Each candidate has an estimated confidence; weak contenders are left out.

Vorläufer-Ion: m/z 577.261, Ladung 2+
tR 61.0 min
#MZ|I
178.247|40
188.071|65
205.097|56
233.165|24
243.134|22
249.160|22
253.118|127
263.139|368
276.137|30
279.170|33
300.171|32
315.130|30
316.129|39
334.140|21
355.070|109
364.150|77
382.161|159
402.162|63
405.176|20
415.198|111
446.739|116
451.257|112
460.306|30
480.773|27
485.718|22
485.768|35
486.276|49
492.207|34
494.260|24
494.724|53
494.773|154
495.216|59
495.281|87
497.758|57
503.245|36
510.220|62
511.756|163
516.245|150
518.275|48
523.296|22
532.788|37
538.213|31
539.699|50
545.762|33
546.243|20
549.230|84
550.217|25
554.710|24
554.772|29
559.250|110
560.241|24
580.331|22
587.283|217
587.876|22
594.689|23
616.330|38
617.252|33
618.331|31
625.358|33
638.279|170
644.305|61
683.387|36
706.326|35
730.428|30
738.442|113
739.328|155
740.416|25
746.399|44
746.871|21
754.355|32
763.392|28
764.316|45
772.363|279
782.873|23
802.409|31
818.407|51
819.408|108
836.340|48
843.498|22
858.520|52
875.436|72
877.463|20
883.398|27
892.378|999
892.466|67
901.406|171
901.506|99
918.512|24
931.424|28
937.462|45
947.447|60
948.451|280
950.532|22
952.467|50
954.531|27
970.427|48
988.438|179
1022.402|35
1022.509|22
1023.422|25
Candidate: IWDTAGQESF
Certainty: 99%
Not ruled out: none
PTMs: none
Cleavages seen: 8 of 9
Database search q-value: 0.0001
Peak identities: 253.118 = y2 | 300.171 = b2 | 315.130 = GQE internal | 364.150 = y3-18 | 382.161 = y3 | 402.162 = GQES internal | 415.198 = b3 | 492.207 = y4-18 | 510.220 = y4 | 516.245 = b4 | 549.230 = y5-18 | 550.217 = y5-17 | 587.283 = b5 | 638.279 = y6 | 644.305 = b6 | 739.328 = y7 | 754.355 = b7-18 | 772.363 = b7 | 836.340 = y8-18 | 883.398 = b8-18 | 901.406 = b8 | 970.427 = b9-18 | 988.438 = b9

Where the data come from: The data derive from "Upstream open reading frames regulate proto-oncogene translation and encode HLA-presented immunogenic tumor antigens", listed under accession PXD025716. Source organism: Homo sapiens. Protease treatment was omitted before the peptides were measured. Precursors were fragmented using CID.